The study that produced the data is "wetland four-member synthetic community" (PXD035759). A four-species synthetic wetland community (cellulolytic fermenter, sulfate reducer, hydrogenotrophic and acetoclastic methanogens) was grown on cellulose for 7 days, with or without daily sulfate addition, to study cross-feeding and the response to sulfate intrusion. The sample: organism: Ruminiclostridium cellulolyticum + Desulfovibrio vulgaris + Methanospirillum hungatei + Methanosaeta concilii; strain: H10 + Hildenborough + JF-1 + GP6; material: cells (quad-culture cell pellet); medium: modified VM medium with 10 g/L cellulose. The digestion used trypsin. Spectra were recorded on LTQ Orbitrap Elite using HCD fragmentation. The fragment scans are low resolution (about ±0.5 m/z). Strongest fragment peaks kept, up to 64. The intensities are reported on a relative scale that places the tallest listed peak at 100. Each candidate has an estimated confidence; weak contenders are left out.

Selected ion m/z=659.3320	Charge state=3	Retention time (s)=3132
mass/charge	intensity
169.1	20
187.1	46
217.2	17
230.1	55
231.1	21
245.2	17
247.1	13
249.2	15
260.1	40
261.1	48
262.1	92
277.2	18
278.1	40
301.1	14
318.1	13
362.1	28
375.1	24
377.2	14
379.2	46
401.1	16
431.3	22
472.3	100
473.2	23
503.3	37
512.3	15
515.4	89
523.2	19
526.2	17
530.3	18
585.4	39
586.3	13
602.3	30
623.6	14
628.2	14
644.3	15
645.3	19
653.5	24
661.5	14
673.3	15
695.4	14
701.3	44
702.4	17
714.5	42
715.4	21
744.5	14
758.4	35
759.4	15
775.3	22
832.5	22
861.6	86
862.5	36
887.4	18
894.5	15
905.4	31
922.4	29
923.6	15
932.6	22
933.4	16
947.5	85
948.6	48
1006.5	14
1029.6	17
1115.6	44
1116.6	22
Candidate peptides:
* KGETWVMDPAFELPLDK	0.99
Formula: C91H138N20O27S | Intensity explained: 55% | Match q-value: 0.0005 | Source protein: DUF4340 domain-containing protein (Ccel_0298, B8I5A5) | Taxon: Ruminiclostridium cellulolyticum
Peak assignments: b2-NH3 169.1 | y2-NH3 245.2 | y2 262.1 | y3 375.1 | y7 2+ 431.3 | y4 472.3 | y4 isotope 473.2 | y9 2+ 515.4 | b9 2+ 523.2 | y5 585.4 | y5 isotope 586.3 | b5 602.3 | precursor-H2O 3+ 653.5 | b6 701.3 | b6 isotope 702.4 | y6 714.5 | y6 isotope 715.4 | b7 832.5 | y7 861.6 | y7 isotope 862.5 | y8 932.6 | y8 isotope 933.4 | b8 947.5 | b8 isotope 948.6 | y9 1029.6 | b10 1115.6 | b10 isotope 1116.6